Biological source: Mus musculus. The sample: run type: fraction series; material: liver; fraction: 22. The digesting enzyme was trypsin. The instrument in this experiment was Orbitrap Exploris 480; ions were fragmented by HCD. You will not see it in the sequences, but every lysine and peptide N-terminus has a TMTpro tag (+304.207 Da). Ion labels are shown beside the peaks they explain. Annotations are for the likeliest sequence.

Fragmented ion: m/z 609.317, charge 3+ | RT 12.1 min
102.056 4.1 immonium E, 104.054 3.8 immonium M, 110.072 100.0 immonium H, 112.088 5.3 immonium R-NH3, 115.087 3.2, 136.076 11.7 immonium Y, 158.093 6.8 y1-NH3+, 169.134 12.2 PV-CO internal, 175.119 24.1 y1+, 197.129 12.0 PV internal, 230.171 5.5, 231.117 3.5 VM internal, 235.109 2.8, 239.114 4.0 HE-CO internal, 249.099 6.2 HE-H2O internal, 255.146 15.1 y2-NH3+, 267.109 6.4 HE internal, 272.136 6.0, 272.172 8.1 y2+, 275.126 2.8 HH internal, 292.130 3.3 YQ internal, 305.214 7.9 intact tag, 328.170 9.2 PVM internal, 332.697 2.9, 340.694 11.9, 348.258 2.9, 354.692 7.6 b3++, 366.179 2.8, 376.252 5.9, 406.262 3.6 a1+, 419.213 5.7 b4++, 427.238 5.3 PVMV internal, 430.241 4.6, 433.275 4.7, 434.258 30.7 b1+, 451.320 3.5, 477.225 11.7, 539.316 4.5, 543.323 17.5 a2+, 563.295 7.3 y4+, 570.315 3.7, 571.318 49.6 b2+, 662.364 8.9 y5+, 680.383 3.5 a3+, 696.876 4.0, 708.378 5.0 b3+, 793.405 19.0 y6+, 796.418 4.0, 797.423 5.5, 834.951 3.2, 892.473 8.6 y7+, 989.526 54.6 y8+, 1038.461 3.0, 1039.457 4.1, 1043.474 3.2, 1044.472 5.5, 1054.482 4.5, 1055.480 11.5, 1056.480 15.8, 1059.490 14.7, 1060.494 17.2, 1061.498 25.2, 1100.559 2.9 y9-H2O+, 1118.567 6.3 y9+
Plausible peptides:
#1 EHHEPVMVYQPR - 0.99
PTMs: only the fixed ones
Formula: C75[13C]7H125N21[15N]2O22S
Monoisotopic mass: 1824.9266 Da
Bonds covered: 10 of 11
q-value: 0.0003
Protein: Death-associated protein kinase 1 (Dapk1, Q80YE7)
Residues: 1244-1255
Taxon: Mus musculus
Neutral mass: 1824.929 Da
Residues the ladder does not order: Y9-Q10